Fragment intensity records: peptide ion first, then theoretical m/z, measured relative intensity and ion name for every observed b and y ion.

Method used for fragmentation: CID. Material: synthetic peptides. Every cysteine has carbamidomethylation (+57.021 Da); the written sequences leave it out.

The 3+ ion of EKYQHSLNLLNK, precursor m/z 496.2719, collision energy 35
147.113 1.2 "y1"
211.108 1.0 "b3^2+"
244.166 1.4 "y4^2+"
258.145 2.5 "b2"
261.156 3.2 "y2"
275.137 0.7 "b4^2+"
301.187 0.8 "y5^2+"
343.666 3.8 "b5^2+"
374.240 3.1 "y3"
387.182 2.0 "b6^2+"
401.245 5.5 "y7^2+"
421.208 2.5 "b3"
443.725 1.1 "b7^2+"
469.775 5.8 "y8^2+"
487.324 100.0 "y4"
533.804 7.1 "y9^2+"
549.267 0.9 "b4"
557.288 1.8 "b9^2+"
601.367 10.8 "y5"
615.336 21.0 "y10^2+"
670.852 9.1 "b11^2+"
686.326 3.7 "b5"
714.451 4.8 "y6"
773.358 1.9 "b6"
801.483 5.7 "y7"
886.442 0.1 "b7"
938.542 0.6 "y8"
1066.600 0.1 "y9"
1113.569 0.1 "b9"

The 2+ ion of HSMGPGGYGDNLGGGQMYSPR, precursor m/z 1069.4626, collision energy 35
356.139 2.0 "b3"
359.204 9.2 "y3"
413.160 4.2 "b4"
480.187 1.3 "b10^2+"
510.213 1.6 "b5"
522.267 9.1 "y4"
537.209 0.7 "b11^2+"
567.234 3.9 "b6"
622.262 0.9 "b13^2+"
624.256 5.8 "b7"
653.308 12.8 "y5"
676.307 0.8 "y13^2+"
679.283 0.5 "b15^2+"
743.312 0.7 "b16^2+"
781.366 4.1 "y6"
786.349 2.7 "y15^2+"
787.319 14.7 "b8"
838.388 16.9 "y7"
844.341 13.1 "b9"
863.386 23.5 "y17^2+"
890.364 3.1 "b18^2+"
891.897 30.6 "y18^2+"
895.409 21.7 "y8"
933.880 2.3 "b19^2+"
952.431 53.0 "y9"
957.417 41.4 "y19^2+"
959.368 51.1 "b10"
982.407 0.9 "b20^2+"
1000.933 30.8 "y20^2+"
1065.515 1.0 "y10"
1073.411 1.1 "b11"
1179.557 100.0 "y11"
1186.495 21.7 "b12"
1243.516 8.0 "b13"
1294.584 9.2 "y12"
1300.537 5.1 "b14"
1351.606 50.9 "y13"
1357.559 4.8 "b15"
1485.618 10.5 "b16"
1514.669 13.4 "y14"
1571.691 14.9 "y15"
1616.658 7.2 "b17"
1628.712 10.4 "y16"
1725.765 29.0 "y17"
1779.721 14.9 "b18"
1782.786 64.3 "y18"
1866.753 13.1 "b19"
1913.827 36.8 "y19"
1963.806 1.9 "b20"

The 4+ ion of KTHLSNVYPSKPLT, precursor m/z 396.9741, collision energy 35
120.066 4.1 "y1"
123.074 0.1 "b3^3+"
184.108 0.2 "b3^2+"
189.780 0.1 "b5^3+"
229.652 1.9 "y4^2+"
233.150 0.5 "y2"
240.650 1.1 "b4^2+"
273.168 0.3 "y5^2+"
284.166 2.0 "b5^2+"
315.171 31.1 "b8^3+"
321.695 33.1 "y6^2+"
330.202 1.2 "y3"
341.188 6.4 "b6^2+"
347.522 4.2 "b9^3+"
367.209 13.0 "b3"
390.722 100.0 "b7^2+"
403.226 0.8 "y7^2+"
419.231 0.7 "b11^3+"
451.582 1.8 "b12^3+"
458.297 17.6 "y4"
472.253 56.8 "b8^2+"
480.293 3.2 "b4"
489.277 15.1 "b13^3+"
509.782 6.1 "y9^2+"
520.780 1.8 "b9^2+"
545.329 5.5 "y5"
553.298 1.8 "y10^2+"
564.296 0.7 "b10^2+"
567.325 1.7 "b5"
628.343 0.2 "b11^2+"
642.382 62.4 "y6"
678.370 0.4 "y12^2+"
681.368 2.8 "b6"
733.412 1.9 "b13^2+"
780.436 1.0 "b7"
904.514 0.1 "y8"
943.500 1.5 "b8"

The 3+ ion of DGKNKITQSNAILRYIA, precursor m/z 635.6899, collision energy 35
203.139 1.7 "y2"
208.100 0.3 "b4^2+"
272.148 0.6 "b5^2+"
301.151 1.8 "b3"
318.197 0.8 "y5^2+"
366.202 2.4 "y3"
374.739 3.4 "y6^2+"
379.214 2.0 "b7^2+"
410.258 1.3 "y7^2+"
415.194 3.7 "b4"
443.243 5.4 "b8^2+"
467.279 3.1 "y8^2+"
486.759 10.0 "b9^2+"
522.303 24.8 "y4"
543.289 20.4 "b5"
543.781 20.4 "b10^2+"
579.299 28.0 "b11^2+"
625.349 5.3 "y11^2+"
635.388 0.3 "y5"
656.373 12.9 "b6"
692.383 7.0 "b13^2+"
745.938 8.7 "y13^2+"
748.472 57.1 "y6"
757.420 9.5 "b7"
770.434 29.6 "b14^2+"
802.960 25.9 "y14^2+"
819.509 31.8 "y7"
851.965 100.0 "b15^2+"
885.479 6.3 "b8"
895.518 4.4 "y16^2+"
908.507 30.5 "b16^2+"
933.552 13.3 "y8"
972.511 3.6 "b9"
1020.584 16.1 "y9"
1086.554 0.4 "b10"
1148.642 1.8 "y10"
1157.591 1.8 "b11"
1249.690 0.8 "y11"
1270.675 0.2 "b12"
1362.774 0.2 "y12"
1383.759 0.2 "b13"
1490.869 0.2 "y13"

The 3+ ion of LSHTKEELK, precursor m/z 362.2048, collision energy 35
147.113 8.1 "y1"
195.123 2.3 "y3^2+"
201.123 13.1 "b2"
220.119 1.3 "b4^2+"
260.197 23.4 "y2"
284.166 6.4 "b5^2+"
323.692 4.2 "y5^2+"
338.182 7.9 "b3"
348.687 17.0 "b6^2+"
374.216 12.7 "y6^2+"
389.239 3.6 "y3"
413.209 88.2 "b7^2+"
439.230 6.5 "b4"
442.745 55.8 "y7^2+"
469.751 21.6 "b8^2+"
486.261 100.0 "y8^2+"
518.282 6.8 "y4"
567.325 1.9 "b5"
646.377 1.9 "y5"
696.367 0.3 "b6"
747.425 4.2 "y6"
825.410 2.2 "b7"
884.484 0.1 "y7"